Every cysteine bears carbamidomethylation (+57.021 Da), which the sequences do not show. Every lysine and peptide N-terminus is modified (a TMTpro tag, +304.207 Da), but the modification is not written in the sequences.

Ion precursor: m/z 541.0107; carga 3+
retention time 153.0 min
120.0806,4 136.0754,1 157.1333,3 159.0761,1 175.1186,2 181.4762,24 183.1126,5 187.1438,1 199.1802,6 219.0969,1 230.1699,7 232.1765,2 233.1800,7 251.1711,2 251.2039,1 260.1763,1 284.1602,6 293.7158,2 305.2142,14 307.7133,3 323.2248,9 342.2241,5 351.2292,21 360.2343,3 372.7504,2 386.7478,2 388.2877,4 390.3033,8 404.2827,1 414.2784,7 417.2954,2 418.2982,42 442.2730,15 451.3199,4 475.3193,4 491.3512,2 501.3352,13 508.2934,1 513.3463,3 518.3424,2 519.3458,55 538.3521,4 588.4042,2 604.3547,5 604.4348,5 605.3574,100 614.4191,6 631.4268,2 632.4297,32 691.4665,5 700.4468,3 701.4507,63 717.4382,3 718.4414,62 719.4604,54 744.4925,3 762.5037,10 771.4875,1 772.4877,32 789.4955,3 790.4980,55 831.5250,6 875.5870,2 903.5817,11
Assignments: y1 at 451.3199 | y3 at 605.3574 | y4 at 718.4414 | y5 at 831.5250 | b1 at 418.2982 | b2 at 519.3458 | b3 at 632.4297 | b4 at 719.4604 | b5 at 790.4980 | b6 at 903.5817 | b2-H2O at 501.3352 | b3-H2O at 614.4191 | b4-H2O at 701.4507 | b5-H2O at 772.4877 | a1 at 390.3033 | a2 at 491.3512 | a3 at 604.4348 | a4 at 691.4665 | a5 at 762.5037 | a6 at 875.5870 | SA internal at 159.0761 | tag ion at 305.2142
Leading candidate: LTLSALLD(-h2o)GK (0.45); LTLSALID(-h2o)GK (0.45)
Mass alone cannot separate the I and L versions.
Observed mass: 1620.010 Da

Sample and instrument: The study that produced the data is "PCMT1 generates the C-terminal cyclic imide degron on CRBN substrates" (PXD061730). The study's record names Homo sapiens and Mus musculus. Sample conditions: run type: fraction series; material: hippocampus; tmt channels: wild type and Crbn knockout mice (4 each); fraction: 7. The proteins had been digested by trypsin. Spectra from Orbitrap Eclipse, fragmentation method HCD.